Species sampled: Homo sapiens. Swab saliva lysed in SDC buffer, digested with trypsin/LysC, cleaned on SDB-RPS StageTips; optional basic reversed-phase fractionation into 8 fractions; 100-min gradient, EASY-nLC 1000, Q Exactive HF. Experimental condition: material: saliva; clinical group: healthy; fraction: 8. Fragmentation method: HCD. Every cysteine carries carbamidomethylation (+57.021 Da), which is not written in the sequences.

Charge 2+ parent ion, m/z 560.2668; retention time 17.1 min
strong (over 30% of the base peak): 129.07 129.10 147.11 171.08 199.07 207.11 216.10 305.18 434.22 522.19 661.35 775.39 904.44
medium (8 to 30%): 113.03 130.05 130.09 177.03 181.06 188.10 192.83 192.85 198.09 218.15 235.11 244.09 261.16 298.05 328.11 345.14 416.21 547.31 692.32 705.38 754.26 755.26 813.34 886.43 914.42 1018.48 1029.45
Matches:
  TNENNLESAK (confident)
Modified residues: none; Calculated monoisotopic mass: 1118.5204 Da; Source protein: Cytoskeleton-associated protein 4 (CKAP4, Q07065); Residues: 569-578; Organism: Homo sapiens; Residues the ladder does not order: none
Marked peaks:
* 904.44 = y8
* 216.10 = b2
* 305.18 = y3
* 775.39 = y7
* 434.22 = y4
* 147.11 = y1
* 129.10 = y1-H2O
* 661.35 = y6
* 199.07 = b2-NH3
* 547.31 = y5
* 130.09 = y1-NH3
* 218.15 = y2
* 244.09 = internal NE
* 416.21 = y4-H2O
* 1018.48 = y9
* 188.10 = a2
* 886.43 = y8-H2O
* 345.14 = b3
* 198.09 = b2-H2O
* 328.11 = b3-NH3